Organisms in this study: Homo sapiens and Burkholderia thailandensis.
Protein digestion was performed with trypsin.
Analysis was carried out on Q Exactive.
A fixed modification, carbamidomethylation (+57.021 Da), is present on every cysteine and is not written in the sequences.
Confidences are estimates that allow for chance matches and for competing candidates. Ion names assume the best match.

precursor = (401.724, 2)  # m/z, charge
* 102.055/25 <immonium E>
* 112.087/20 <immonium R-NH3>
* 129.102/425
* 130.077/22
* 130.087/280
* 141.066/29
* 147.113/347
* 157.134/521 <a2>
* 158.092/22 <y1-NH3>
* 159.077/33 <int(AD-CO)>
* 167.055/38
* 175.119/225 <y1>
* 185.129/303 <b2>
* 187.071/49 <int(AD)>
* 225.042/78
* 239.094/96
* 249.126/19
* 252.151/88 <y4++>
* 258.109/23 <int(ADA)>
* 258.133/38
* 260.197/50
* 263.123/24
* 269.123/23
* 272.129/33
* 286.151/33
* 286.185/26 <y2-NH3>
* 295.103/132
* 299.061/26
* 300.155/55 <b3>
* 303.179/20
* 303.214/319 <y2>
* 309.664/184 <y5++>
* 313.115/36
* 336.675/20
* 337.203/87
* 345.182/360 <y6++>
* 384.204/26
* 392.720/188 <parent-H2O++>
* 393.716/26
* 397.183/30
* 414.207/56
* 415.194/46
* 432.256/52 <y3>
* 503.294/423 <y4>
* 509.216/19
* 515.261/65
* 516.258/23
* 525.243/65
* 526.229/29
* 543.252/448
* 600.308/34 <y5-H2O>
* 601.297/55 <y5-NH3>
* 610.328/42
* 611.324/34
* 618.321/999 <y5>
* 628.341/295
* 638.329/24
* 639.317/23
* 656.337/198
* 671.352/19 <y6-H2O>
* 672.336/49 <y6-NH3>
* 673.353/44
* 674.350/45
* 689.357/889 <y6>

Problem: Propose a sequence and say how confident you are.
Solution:
  IADAEKR: firm, 99%

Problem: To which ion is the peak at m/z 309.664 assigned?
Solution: At m/z 309.664 the ion is y5++, which denotes the last 5 residues (DAEKR), charge 2+.

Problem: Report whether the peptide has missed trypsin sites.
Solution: Yes, 1: after K6.

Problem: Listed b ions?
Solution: b2 and b3.

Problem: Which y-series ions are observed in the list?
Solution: y1, y2, y3, y4, y5 and y6.